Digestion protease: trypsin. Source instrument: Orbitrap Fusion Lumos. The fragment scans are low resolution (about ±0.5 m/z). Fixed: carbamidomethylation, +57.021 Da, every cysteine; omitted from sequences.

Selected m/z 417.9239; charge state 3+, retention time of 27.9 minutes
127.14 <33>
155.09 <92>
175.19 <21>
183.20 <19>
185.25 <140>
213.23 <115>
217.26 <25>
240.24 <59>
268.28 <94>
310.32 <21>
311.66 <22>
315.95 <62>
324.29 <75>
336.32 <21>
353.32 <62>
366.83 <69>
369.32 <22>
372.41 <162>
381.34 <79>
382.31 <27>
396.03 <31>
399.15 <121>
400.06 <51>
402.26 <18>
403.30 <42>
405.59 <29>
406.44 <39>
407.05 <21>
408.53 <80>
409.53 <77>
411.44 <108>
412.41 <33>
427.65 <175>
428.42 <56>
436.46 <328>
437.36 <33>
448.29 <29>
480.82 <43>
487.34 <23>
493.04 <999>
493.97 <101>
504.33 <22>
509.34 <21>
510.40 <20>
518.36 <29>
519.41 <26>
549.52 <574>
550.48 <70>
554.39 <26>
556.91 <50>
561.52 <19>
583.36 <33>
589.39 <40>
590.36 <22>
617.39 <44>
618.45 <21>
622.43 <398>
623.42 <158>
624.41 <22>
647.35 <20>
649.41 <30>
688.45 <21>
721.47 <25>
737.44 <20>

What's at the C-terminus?
Arginine, symbol R.

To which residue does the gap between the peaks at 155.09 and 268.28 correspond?
The separation is 113.19, consistent with leucine or isoleucine (L/I) at residue mass 113.08.

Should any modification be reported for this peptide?
No, none to report.

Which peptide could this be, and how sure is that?
GPILQLNNVKR
Est. probability: 99%
Alternative assignments: none

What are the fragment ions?
127.14 = a2; 155.09 = b2; 175.19 = y1; 240.24 = a3; 268.28 = b3; 372.41 = y6++; 381.34 = b4; 382.31 = b4 isotope; 399.15 = y10+++; 402.26 = y3; 436.46 = y7++; 493.04 = y8++; 509.34 = b5; 549.52 = y9++; 622.43 = b6; 623.42 = b6 isotope

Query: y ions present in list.
y1, y3, y6, y7, y8, y9 and y10.

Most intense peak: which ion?
m/z 493.04 represents y8++, namely the last 8 residues (LQLNNVKR), charge 2+.

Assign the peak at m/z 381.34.
m/z 381.34 is b4: the first 4 residues (GPIL), charge 1+.